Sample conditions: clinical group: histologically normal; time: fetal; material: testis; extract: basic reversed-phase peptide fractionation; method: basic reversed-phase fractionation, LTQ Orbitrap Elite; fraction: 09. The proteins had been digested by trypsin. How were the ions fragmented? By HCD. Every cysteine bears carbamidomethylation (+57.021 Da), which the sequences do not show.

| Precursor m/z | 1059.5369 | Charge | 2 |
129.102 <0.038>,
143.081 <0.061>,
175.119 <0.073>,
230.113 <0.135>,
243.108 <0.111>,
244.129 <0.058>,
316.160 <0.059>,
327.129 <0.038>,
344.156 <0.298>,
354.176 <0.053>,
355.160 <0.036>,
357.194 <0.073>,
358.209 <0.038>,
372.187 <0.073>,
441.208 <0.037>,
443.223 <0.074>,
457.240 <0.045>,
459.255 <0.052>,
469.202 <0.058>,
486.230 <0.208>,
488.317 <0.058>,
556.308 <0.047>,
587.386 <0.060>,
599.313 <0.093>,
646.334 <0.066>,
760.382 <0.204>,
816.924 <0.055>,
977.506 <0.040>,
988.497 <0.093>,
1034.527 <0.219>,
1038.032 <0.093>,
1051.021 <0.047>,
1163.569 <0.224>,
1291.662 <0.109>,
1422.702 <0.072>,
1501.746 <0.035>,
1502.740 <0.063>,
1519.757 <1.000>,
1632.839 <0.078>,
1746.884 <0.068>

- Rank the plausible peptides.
  [+43.0058]-VTQNLPMKEGCTEVSLLR [0.99]

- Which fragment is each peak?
  y_1 at 175.12, y_4 at 488.32, y_5 at 587.39, y_8 at 977.51, y_9 at 1034.53, y_10 at 1163.57, y_11 at 1291.66, y_11++ at 646.33, y_12 at 1422.70, y_13 at 1519.76, y_13++ at 760.38, y_14 at 1632.84, y_14++ at 816.92, y_15 at 1746.88, y_17++ at 988.50, b_1 at 143.08, b_2 at 244.13, b_3 at 372.19, b_4 at 486.23, b_5 at 599.31, y_13-H2O at 1501.75, y_13-NH3 at 1502.74, b_3-H2O at 354.18, b_3-NH3 at 355.16, b_4-NH3 at 469.20, precursor-NH3++ at 1051.02, internal TQ at 230.11, internal QN at 243.11, internal TQN at 344.16, internal PMK at 357.19, internal TQNL at 457.24

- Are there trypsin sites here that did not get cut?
  Yes, 1; the enzyme did not cut after K8.

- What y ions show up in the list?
  y1, y4, y5, y8, y9, y10, y11, y12, y13, y14, y15 and y17.

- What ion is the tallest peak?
  At m/z 1519.757: y_13, corresponding to the last 13 residues (PMKEGCTEVSLLR), charge 1+.

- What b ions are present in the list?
  b1, b2, b3, b4 and b5.